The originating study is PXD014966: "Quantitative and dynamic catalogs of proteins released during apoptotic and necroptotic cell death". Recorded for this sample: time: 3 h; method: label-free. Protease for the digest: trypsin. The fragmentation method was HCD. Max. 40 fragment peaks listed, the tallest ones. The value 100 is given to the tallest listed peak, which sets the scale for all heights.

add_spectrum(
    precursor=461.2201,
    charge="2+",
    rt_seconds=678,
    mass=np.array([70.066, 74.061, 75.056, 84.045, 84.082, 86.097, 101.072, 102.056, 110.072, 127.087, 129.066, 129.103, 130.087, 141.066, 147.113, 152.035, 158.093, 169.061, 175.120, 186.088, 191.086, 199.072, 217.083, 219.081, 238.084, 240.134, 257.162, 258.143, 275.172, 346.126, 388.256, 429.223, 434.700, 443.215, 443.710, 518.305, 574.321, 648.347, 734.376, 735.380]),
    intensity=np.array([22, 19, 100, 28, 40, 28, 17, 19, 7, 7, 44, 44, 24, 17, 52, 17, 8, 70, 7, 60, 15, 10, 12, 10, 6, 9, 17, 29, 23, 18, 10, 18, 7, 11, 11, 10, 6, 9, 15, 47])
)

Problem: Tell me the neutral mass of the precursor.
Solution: Neutral mass = 2 × (m/z − 1.00728) = 920.426 Da.

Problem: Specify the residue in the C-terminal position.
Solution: Lysine, K.

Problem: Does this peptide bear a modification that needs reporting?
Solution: Yes, record oxidation on M1.

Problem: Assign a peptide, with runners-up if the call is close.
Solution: M(ox)AEVEAQK
Probability: 0.99

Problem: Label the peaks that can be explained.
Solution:
84.045  immonium E-H2O
84.082  immonium K-NH3
101.072  immonium Q
102.056  immonium E
129.103  y1-H2O
130.087  y1-NH3
147.113  y1
191.086  a2
219.081  b2
257.162  y2-H2O
258.143  y2-NH3
275.172  y2
429.223  prec-CH4SO++
574.321  y5